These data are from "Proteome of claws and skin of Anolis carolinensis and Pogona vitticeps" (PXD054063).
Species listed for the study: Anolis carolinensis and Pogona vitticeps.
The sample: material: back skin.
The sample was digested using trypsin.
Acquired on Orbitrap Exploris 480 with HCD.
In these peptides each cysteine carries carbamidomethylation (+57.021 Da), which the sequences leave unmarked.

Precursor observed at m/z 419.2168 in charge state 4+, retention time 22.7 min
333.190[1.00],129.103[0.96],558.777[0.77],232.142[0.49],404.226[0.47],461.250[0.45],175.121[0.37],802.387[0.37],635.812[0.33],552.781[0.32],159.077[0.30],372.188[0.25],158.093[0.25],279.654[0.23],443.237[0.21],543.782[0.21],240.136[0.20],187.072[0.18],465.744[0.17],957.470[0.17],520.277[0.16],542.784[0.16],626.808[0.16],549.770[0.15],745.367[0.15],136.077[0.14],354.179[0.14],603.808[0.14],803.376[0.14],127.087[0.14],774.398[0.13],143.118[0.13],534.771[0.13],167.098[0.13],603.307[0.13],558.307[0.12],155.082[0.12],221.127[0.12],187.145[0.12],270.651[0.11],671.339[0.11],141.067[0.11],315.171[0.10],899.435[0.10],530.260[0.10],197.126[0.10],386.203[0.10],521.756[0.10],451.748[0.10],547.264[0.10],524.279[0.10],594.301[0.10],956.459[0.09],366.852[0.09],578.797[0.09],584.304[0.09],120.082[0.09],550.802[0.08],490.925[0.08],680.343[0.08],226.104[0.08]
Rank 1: GEKGPTGFRGEPGATGR
P(correct): 0.99
PTMs: none
Monoisotopic mass: 1672.8281 Da
Explained intensity: 64%
Bond coverage: 13 of 16
From protein: Collagen alpha-2(I) chain (COL1A2, A0ABM5GML4)
Location: 636-652
Observed mass: 1672.838 Da
Stretches of unproven order: G1-E2, F8-R9, G10-E11
Identified fragments: 175.121 (y1); 232.142 (y2); 333.190 (y3); 167.098 (y3^2); 404.226 (y4); 461.250 (y5); 558.307 (y6); 279.654 (y6^2); 524.279 (y10^2); 552.781 (y11^2); 603.307 (y12^2); 680.343 (y14^2); 187.072 (b2); 315.171 (b3); 372.188 (b4); 465.744 (b9^2); 558.777 (b11^2); 635.812 (b13^2); 671.339 (b14^2); 158.093 (y1-17); 443.237 (y5-18); 270.651 (y6-18^2); 543.782 (y11-18^2); 594.301 (y12-18^2); 354.179 (b4-18); 549.770 (b11-18^2); 626.808 (b13-18^2); 159.077 (a2); 127.087 (internal GP-28); 155.082 (internal GP); 120.082 (imm. F); 603.808 (y12^2 M+1)